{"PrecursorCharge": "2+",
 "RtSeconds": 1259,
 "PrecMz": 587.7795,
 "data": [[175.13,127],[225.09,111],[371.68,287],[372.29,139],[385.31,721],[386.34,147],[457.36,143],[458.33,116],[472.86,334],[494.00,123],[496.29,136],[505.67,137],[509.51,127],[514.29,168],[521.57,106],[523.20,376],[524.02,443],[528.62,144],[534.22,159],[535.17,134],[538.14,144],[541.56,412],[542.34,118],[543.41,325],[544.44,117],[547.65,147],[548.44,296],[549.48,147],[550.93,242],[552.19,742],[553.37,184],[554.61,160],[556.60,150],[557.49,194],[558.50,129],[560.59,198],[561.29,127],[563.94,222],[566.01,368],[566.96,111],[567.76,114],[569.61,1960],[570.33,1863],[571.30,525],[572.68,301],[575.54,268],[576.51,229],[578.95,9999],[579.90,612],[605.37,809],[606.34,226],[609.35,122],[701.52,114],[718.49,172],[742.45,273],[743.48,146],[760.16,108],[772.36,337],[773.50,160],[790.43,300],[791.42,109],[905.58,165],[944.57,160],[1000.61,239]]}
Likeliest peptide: ETSDHGYPIR, probability 99%
Mods: none; Molecular formula: C50H75N15O18; Monoisotopic mass: 1173.5415 Da; Share of listed intensity explained: 62%; Bonds covered: 6 of 9; From protein: Type 1 encapsulin shell protein (enc, I6WZG6); Taxon: Mycobacterium tuberculosis; Peptide ends: one end was not made by the enzyme
What each peak is: {"385.31": "y3", "386.34": "y3 13C", "472.86": "y8 2+", "548.44": "y4", "552.19": "b5-H2O", "553.37": "b5-H2O 13C", "570.33": "b5", "571.30": "b5 13C", "578.95": "p-H2O 2+", "605.37": "y5", "606.34": "y5 13C", "742.45": "y6", "743.48": "y6 13C", "772.36": "b7-H2O", "773.50": "b7-H2O 13C", "790.43": "b7", "791.42": "b7 13C", "1000.61": "b9"}

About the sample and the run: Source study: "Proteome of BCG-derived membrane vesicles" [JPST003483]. Organism of origin: Mycobacterium tuberculosis variant bovis BCG. Experimental condition: strain: BCG; material: membrane vesicles; extract: SDS-PAGE in-gel tryptic digest. Enzymatic digestion was performed using trypsin. Instrument of acquisition: LTQ Orbitrap Velos Pro. Fragments were measured at unit resolution, so match them within 0.5 m/z.